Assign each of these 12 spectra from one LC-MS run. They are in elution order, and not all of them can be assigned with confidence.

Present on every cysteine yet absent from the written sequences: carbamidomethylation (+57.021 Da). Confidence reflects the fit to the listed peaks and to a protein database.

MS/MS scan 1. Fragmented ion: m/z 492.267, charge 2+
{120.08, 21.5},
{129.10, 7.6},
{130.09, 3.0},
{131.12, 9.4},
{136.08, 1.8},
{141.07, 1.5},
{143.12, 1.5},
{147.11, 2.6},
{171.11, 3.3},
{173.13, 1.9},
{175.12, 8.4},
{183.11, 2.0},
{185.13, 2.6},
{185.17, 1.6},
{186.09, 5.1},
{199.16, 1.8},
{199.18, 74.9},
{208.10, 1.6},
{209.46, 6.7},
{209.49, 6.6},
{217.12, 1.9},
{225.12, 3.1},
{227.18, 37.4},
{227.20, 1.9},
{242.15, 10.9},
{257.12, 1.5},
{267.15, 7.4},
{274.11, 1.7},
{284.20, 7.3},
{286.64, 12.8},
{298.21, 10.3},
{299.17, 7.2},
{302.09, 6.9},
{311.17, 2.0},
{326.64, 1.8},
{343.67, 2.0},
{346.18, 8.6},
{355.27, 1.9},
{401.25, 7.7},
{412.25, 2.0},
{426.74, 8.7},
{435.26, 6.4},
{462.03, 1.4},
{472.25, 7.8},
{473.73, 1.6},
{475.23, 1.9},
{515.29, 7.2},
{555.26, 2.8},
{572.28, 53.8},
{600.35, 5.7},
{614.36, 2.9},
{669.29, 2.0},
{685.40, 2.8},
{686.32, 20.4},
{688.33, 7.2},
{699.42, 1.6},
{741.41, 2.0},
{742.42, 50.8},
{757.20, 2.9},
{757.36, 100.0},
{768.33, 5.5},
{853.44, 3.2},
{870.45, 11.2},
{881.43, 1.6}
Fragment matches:
mz,ion
175.12,y1
346.18,y3
475.23,y4
572.28,y5
286.64,y5²⁺
686.32,y6
343.67,y6²⁺
757.36,y7
870.45,y8
227.18,b2
298.21,b3
412.25,b4
555.26,y5-NH3
669.29,y6-NH3
199.18,a2
185.13,int(IA)
186.09,int(AN)
299.17,int(IAN)
Best match: IIANPEGNR [0.99]
Matched intensity: 59%; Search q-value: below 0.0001; Stretches of unproven order: G7-N8

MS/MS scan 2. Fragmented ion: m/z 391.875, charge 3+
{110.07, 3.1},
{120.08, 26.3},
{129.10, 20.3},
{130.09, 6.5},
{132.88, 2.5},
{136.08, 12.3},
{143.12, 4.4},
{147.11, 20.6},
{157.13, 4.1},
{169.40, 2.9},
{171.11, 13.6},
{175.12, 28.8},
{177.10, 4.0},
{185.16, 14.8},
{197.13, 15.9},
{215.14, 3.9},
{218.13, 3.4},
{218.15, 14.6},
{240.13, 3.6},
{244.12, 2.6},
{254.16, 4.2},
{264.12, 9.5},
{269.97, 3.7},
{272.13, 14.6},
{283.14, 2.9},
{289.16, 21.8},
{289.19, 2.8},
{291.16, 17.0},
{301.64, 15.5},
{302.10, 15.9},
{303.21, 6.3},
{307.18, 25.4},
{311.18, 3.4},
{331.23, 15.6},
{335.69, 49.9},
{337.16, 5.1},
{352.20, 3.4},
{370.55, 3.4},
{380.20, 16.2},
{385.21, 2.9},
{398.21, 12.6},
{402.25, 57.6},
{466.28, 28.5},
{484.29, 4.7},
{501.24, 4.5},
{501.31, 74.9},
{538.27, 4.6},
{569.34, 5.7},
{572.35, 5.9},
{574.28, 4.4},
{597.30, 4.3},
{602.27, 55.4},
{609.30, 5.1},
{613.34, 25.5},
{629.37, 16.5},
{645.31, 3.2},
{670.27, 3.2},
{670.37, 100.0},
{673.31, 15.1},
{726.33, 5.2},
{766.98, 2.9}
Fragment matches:
mz,ion
175.12,y1
289.16,y2
402.25,y3
501.31,y4
572.35,y5
629.37,y6
254.16,b2
398.21,b4
602.27,b6
301.64,b6²⁺
673.31,b7
337.16,b7²⁺
272.13,y2-NH3
385.21,y3-NH3
484.29,y4-NH3
380.20,b4-H2O
264.12,b5-H2O²⁺
538.27,b6-CH4SO
574.28,a6
645.31,a7
370.55,precursor-CH4SO³⁺
143.12,int(AV-CO)
171.11,int(AV)
Best match: RPGSM[Oxidation]GAVINR [0.99]
Matched intensity: 44%; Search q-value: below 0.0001; Stretches of unproven order: R1-P2, G3-S4

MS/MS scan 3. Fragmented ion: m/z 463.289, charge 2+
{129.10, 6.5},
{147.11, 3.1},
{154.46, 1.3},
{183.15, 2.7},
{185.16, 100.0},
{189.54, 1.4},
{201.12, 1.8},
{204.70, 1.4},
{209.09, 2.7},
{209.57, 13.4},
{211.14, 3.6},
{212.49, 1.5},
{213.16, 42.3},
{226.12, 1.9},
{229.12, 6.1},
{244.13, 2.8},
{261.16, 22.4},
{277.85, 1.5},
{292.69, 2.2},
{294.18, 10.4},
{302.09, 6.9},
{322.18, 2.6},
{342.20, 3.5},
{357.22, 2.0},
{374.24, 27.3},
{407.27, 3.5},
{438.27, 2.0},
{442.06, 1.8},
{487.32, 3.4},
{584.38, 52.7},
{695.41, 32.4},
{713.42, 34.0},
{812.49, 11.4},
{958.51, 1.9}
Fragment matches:
mz,ion
147.11,y1
261.16,y2
374.24,y3
487.32,y4
584.38,y5
292.69,y5²⁺
713.42,y6
357.22,y6²⁺
812.49,y7
213.16,b2
342.20,b3
129.10,y1-H2O
244.13,y2-NH3
695.41,y6-H2O
185.16,a2
183.15,int(PI-CO)
201.12,int(VE-CO)
211.14,int(PI)
229.12,int(VE)
438.27,int(PILN)
Best match: LVEPILNK [0.99]
Matched intensity: 87%; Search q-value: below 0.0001; Stretches of unproven order: none

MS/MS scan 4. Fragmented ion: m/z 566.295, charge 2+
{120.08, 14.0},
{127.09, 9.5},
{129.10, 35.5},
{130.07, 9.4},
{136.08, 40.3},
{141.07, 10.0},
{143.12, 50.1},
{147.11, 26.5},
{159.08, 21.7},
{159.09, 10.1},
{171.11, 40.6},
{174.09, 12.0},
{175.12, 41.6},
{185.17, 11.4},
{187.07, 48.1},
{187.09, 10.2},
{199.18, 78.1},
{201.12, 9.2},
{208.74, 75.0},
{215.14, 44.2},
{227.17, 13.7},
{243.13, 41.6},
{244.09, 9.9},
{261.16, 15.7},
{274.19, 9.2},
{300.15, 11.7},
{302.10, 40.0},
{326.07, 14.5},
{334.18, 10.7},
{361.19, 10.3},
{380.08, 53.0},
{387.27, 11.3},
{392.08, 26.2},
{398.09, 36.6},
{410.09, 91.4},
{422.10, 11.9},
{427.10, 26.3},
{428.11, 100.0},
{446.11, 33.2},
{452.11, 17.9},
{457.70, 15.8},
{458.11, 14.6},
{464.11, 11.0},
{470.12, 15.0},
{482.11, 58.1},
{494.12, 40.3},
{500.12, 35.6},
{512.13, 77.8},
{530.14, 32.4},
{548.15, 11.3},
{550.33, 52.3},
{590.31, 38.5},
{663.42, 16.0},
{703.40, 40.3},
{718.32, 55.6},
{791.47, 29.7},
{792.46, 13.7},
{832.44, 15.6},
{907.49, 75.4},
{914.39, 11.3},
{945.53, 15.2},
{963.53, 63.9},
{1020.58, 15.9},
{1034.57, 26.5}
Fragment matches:
mz,ion
147.11,y1
261.16,y2
590.31,y5
703.40,y6
832.44,y7
945.53,y8
187.07,b2
300.15,b3
129.10,y1-H2O
159.08,a2
Best match: GELEITDINK [0.75]; else GELEITDLNK [0.15]

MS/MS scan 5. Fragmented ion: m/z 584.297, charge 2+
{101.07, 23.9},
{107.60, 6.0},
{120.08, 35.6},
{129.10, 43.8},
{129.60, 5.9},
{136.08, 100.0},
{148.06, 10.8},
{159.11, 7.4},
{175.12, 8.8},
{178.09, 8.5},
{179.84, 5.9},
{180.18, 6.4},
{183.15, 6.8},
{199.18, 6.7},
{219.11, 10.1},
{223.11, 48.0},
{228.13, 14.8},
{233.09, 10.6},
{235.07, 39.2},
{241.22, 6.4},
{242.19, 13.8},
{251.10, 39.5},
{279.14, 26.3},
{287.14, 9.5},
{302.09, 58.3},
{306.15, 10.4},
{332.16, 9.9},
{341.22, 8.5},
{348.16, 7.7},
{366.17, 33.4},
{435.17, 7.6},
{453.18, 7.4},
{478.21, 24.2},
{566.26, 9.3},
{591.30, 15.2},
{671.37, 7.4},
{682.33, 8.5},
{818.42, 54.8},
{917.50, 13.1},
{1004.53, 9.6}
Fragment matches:
mz,ion
148.06,y1
478.21,y4
591.30,y5
818.42,y8
917.50,y9
1004.53,y10
251.10,b2
233.09,b2-H2O
332.16,b3-H2O
223.11,a2
228.13,int(GGI)
242.19,int(LK)
341.22,int(GGIL)
136.08,Y immonium
Best match: YSVGGILKSDE [0.99]
Matched intensity: 48%; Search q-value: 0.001; Stretches of unproven order: G4-I6, K8-D10

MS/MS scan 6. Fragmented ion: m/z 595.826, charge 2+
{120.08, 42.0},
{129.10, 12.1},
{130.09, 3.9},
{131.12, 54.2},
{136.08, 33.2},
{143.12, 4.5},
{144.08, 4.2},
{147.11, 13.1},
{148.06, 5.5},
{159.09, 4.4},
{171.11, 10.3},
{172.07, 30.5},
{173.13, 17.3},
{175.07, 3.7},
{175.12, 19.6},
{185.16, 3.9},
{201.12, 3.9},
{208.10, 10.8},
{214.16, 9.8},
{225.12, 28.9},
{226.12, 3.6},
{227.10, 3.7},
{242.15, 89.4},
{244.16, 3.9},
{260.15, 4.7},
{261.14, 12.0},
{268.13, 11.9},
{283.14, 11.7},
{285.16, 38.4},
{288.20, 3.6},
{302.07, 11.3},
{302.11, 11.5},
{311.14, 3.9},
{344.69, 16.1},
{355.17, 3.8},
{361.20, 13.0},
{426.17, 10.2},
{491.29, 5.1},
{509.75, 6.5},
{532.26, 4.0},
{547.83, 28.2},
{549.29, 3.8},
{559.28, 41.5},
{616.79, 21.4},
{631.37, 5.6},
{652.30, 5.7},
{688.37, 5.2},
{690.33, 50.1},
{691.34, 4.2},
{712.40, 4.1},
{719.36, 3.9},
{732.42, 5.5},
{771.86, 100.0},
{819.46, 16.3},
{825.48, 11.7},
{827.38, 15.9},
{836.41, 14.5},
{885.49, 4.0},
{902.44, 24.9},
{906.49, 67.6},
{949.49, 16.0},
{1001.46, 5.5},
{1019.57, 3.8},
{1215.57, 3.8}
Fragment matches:
mz,ion
147.11,y1
652.30,y6
836.41,y8
949.49,y9
242.15,b2
129.10,y1-H2O
130.09,y1-NH3
225.12,b2-NH3
214.16,a2
Best match: LQIAIETM[Oxidation]AGK [0.90]
Matched intensity: 18%; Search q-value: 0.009; Stretches of unproven order: L1-Q2, A4-I5, E6-G10

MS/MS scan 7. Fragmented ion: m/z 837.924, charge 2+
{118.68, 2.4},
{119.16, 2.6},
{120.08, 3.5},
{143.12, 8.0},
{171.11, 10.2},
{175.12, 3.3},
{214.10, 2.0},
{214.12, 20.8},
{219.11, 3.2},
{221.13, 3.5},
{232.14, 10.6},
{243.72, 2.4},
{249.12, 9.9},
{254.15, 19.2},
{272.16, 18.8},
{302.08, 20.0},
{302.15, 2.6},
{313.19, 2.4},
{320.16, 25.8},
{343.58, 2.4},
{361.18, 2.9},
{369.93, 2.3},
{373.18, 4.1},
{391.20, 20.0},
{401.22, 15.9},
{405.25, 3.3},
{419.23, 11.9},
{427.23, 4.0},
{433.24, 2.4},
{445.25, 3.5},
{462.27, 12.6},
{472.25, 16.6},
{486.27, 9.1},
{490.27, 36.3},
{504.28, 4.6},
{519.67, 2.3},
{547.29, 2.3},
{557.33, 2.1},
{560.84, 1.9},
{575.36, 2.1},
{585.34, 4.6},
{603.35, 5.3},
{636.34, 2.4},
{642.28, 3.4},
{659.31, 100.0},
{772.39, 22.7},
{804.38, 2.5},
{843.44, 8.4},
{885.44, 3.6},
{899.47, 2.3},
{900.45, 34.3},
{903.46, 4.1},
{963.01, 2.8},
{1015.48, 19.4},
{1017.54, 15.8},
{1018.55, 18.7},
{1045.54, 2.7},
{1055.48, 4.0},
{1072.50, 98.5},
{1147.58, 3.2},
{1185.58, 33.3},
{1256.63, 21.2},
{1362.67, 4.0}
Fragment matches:
mz,ion
175.12,y1
232.14,y2
361.18,y3
659.31,y6
772.39,y7
843.44,y8
900.45,y9
1015.48,y10
1072.50,y11
1185.58,y12
1256.63,y13
171.11,b2
272.16,b3
419.23,b4
490.27,b5
603.35,b6
903.46,b10
642.28,y6-NH3
1055.48,y11-NH3
254.15,b3-H2O
401.22,b4-H2O
472.25,b5-H2O
585.34,b6-H2O
885.44,b10-H2O
143.12,a2
462.27,a5
575.36,a6
219.11,int(FA)
221.13,int(TF-CO)
249.12,int(TF)
302.15,int(TFA-H2O)
320.16,int(TFA)
433.24,int(TFAI)
120.08,F immonium
Best match: AVTFAIGDGALPSNEGR [0.99]
Matched intensity: 78%; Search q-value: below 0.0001; Stretches of unproven order: A1-V2, P12-N14

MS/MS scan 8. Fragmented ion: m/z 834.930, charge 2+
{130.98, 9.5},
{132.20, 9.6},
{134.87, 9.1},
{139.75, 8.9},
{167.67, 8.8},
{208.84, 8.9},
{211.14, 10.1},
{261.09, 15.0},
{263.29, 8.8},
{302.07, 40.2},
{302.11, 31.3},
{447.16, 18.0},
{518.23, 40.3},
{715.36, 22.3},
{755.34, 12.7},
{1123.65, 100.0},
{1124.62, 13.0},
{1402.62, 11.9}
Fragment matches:
mz,ion
715.36,y6
1123.65,y10
261.09,b2
447.16,b4
211.14,int(PL)
Best match: MEEGVPLVVPEVNEK [0.90]
Matched intensity: 44%; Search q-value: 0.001; Stretches of unproven order: M1-E2, E3-G4, P6-V9, P10-K15

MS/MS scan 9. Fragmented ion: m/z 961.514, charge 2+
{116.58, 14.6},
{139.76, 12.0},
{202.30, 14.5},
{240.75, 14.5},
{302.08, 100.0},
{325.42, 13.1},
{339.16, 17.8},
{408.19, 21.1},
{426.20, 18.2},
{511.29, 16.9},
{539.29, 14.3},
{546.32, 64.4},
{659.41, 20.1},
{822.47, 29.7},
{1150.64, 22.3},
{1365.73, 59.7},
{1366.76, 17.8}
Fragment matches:
mz,ion
546.32,y5
659.41,y6
822.47,y7
1150.64,y10
1365.73,y12
339.16,b3-H2O
426.20,b4-H2O
Best match: ELNSLNTNTIYIGQTLK [0.90]
Matched intensity: 49%; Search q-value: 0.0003; Stretches of unproven order: E1-L5, N6-T7, N8-I10, G13-K17

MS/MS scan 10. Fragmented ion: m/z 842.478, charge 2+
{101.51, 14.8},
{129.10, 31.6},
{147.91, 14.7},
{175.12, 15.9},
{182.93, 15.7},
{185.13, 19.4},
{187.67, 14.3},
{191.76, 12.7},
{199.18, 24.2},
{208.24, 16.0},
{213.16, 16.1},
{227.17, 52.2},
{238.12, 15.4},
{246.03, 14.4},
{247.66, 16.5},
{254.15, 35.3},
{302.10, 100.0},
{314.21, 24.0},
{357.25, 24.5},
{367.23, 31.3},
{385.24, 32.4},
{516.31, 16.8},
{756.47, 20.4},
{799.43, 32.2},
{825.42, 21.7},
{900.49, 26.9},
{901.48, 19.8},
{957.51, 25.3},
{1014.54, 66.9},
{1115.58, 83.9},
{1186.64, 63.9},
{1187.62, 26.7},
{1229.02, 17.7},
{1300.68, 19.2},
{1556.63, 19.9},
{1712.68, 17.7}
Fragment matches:
mz,ion
516.31,y5
900.49,y9
957.51,y10
1014.54,y11
1115.58,y12
1186.64,y13
185.13,b2
385.24,b4
129.10,y1-H2O
314.21,y3-NH3
254.15,b3-H2O
367.23,b4-H2O
357.25,a4
199.18,int(IL-CO)
227.17,int(IL)
Best match: IASILATGGPGMVNAALK [0.90]
Matched intensity: 55%; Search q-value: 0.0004; Stretches of unproven order: I1-A2, S3-I4, P10-V13, N14-K18

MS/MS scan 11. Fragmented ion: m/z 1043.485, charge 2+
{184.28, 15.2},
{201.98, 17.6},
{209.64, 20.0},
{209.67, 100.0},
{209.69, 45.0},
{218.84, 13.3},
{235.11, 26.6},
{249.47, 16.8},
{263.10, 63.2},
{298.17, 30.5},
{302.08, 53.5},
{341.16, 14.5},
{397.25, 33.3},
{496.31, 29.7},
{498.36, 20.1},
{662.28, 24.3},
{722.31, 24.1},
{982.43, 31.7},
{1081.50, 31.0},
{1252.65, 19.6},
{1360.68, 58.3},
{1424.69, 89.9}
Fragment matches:
mz,ion
722.31,y6
982.43,y8
1081.50,y9
1424.69,y12
263.10,b2
662.28,b6
1360.68,y12-CH4SO
235.11,a2
Best match: DFVGNEPFVVM[Oxidation]LGDDLM[Oxidation]R [0.90]
Matched intensity: 45%; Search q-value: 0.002; Stretches of unproven order: D1-F2, V3-E6, P7-V9, M11-L12, G13-R18

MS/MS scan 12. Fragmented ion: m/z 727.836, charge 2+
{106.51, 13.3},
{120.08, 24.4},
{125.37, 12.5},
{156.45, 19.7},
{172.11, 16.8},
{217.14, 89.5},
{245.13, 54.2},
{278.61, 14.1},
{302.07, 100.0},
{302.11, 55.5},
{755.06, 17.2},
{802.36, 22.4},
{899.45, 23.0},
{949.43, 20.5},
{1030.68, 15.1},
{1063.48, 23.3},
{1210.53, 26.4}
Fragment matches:
mz,ion
802.36,y6
949.43,y7
1063.48,y8
1210.53,y9
245.13,b2
217.14,a2
120.08,F immonium
Best match: MLFNFFDTYEK [0.90]
Matched intensity: 48%; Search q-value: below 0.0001; Stretches of unproven order: M1-L2, F6-K11

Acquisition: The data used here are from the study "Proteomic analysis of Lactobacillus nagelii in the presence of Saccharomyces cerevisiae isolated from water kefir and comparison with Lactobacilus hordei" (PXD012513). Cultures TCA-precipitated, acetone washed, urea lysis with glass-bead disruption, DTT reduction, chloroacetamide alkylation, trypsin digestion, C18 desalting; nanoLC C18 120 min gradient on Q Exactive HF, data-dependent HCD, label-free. The sample: organism: Liquorilactobacillus hordei; strain: TMW 1.1822; material: whole culture cells; treatment: none (single culture); time: 10 hour; medium: water kefir medium. The proteins had been digested by trypsin. Mass spectrometer Q Exactive HF, fragmentation HCD.